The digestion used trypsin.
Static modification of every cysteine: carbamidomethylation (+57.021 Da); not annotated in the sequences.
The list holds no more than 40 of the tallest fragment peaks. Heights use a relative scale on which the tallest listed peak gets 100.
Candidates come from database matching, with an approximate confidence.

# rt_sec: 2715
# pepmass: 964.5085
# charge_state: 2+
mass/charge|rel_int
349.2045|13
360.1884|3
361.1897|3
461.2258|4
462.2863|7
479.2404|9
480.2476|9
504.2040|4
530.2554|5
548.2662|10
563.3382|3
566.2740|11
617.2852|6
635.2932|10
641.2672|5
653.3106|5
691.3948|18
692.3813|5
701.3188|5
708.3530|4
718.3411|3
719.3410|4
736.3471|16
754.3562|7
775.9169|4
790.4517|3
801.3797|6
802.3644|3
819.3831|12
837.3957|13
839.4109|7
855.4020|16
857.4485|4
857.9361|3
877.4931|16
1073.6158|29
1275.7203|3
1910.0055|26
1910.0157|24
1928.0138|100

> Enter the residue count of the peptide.
Residues: 19.

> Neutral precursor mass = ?
With 1.00728 as the proton mass, (m/z − 1.00728) × 2 = 1927.002 Da.

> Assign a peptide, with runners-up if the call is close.
LTYTSSTTPVSVGATITTK
Probability: 99%

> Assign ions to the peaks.
y3+ (349.20), b3-H2O+ (360.19), y4+ (462.29), b4+ (479.24), b5-H2O+ (548.27), y5+ (563.34), b5+ (566.27), b6-H2O+ (635.29), b6+ (653.31), y7+ (691.39), b7-H2O+ (736.35), b7+ (754.36), y16++ (775.92), y8+ (790.45), b8-H2O+ (837.40), b8+ (855.40), y17++ (857.45), y9+ (877.49), y11+ (1073.62), y13+ (1275.72), precursor+ (1928.01)

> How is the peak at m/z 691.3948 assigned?
m/z 691.3948 is identified as y7+, representing the last 7 residues (GATITTK), charge 1+.

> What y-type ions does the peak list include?
y3, y4, y5, y7, y8, y9, y11, y13, y16 and y17.